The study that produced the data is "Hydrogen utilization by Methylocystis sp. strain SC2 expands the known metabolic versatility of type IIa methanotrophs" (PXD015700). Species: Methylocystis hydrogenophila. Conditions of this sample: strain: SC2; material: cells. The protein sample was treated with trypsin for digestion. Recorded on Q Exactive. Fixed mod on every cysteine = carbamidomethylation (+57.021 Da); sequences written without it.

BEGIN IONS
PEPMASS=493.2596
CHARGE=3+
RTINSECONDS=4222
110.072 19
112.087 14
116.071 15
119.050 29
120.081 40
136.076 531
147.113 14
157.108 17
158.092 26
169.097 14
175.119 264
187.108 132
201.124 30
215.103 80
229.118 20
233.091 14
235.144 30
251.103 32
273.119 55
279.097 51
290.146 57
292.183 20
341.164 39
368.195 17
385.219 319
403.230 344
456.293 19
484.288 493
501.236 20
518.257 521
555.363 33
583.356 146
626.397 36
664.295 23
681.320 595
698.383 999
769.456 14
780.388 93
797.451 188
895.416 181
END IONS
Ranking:
#1 RLDVVDVYDLDR (0.99)
Modified residues: none | Chemical formula: C64H104N18O22 | Calculated monoisotopic mass: 1476.7573 Da | Matched intensity: 96% | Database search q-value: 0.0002 | Neutral mass: 1476.757 Da | Order not shown by the fragments: R1-D3
Peak annotations: {"imm(R-NH3)": 112.087, "imm(Y)": 136.076, "y1-H2O": 157.108, "y1-NH3": 158.092, "y1": 175.119, "DV-CO internal": 187.108, "LD-CO internal": 201.124, "DV internal": 215.103, "LD internal": 229.118, "YD-CO internal": 251.103, "y2-NH3": 273.119, "YD internal": 279.097, "y2": 290.146, "b5++": 292.183, "y5++": 341.164, "b3-NH3": 368.195, "b3": 385.219, "y3": 403.230, "a4": 456.293, "b4": 484.288, "y4-NH3": 501.236, "y4": 518.257, "a5": 555.363, "b5": 583.356, "y5-NH3": 664.295, "y5": 681.320, "b6": 698.383, "a7": 769.456, "y6": 780.388, "b7": 797.451, "y7": 895.416}